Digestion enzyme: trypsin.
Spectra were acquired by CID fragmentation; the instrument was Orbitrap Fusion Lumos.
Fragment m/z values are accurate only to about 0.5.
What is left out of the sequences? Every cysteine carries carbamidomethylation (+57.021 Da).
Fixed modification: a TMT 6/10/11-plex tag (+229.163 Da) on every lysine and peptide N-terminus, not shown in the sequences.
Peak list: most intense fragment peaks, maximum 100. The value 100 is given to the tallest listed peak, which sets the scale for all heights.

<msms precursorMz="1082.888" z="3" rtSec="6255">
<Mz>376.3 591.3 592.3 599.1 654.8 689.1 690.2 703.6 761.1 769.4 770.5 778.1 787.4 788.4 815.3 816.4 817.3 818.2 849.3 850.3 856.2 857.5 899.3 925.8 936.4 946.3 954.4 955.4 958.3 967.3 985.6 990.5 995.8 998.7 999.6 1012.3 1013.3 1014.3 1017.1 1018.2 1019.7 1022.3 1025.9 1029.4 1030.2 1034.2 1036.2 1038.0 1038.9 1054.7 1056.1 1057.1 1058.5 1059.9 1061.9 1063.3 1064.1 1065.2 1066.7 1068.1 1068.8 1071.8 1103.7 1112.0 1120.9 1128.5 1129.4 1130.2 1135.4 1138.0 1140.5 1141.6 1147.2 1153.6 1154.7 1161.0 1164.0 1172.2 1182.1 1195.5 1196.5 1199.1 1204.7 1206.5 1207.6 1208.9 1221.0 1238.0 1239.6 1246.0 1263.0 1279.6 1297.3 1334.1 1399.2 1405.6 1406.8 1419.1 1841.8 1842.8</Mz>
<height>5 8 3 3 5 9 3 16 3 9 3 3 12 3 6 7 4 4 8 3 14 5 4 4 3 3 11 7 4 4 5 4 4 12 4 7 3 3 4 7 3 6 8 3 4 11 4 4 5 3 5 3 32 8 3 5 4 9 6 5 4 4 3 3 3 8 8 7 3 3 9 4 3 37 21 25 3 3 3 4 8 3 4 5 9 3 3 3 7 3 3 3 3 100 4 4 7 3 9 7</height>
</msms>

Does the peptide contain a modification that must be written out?
Yes, record phosphorylation on S20.

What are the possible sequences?
DPLTLSPTVPETDMDPLLQS[Phospho]PVSQK
Confidence in the match: almost certain

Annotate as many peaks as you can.
1153.6 b9, 1154.7 b9 iso1, 703.6 y10^2+, 998.7 y16-H3PO4^2+ or y15^2+, 787.4 y5, 954.4 y6, 1841.8 b15, 769.4 b5, 1196.5 y19^2+, 591.3 y3, 1842.8 b15 iso1, 955.4 y6 iso1, 1239.6 y20^2+, 376.3 y1, 1195.5 y8, 1405.6 y10, 788.4 y5 iso1, 770.5 b5 iso1, 936.4 y6-H2O, 592.3 y3 iso1